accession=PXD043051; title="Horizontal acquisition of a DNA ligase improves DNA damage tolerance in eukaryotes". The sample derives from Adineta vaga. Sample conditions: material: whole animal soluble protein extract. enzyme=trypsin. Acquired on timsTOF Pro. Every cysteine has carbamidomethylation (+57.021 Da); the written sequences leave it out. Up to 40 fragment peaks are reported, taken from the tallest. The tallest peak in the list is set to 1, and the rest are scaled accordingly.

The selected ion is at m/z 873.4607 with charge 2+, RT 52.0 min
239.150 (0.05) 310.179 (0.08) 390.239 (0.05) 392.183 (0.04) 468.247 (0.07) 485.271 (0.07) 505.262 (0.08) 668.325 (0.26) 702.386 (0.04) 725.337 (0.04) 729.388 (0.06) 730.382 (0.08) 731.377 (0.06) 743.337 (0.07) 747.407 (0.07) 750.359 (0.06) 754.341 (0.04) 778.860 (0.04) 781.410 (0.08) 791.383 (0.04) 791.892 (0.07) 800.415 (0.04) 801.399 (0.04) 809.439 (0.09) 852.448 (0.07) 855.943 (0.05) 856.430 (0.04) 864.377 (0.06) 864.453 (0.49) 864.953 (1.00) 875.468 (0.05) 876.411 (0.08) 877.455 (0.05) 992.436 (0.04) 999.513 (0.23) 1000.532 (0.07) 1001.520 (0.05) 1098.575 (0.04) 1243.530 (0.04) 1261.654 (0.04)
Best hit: QKLDYVFALYDKDK (confidence 99%)
PTMs: none
Theoretical neutral mass: 1744.9036 Da
Mass error: +1.9 ppm
Bonds covered: 10 of 13
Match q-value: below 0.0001
Order not shown by the fragments: K2-D4, K12-D13
Marked peaks: 864.95 = precursor-NH3++, 864.45 = precursor-H2O++, 668.33 = y5, 999.51 = y8, 809.44 = y13++, 781.41 = y6, 505.26 = y4, 730.38 = b6-NH3, 791.89 = b13-NH3++, 747.41 = b6, 852.45 = y7, 468.25 = b4-NH3, 485.27 = b4, 729.39 = b6-H2O, 390.24 = y3, 877.46 = b7-NH3, 239.15 = b2-H2O, 1098.58 = y9, 392.18 = int LDY, 1261.65 = y10, 800.42 = b13++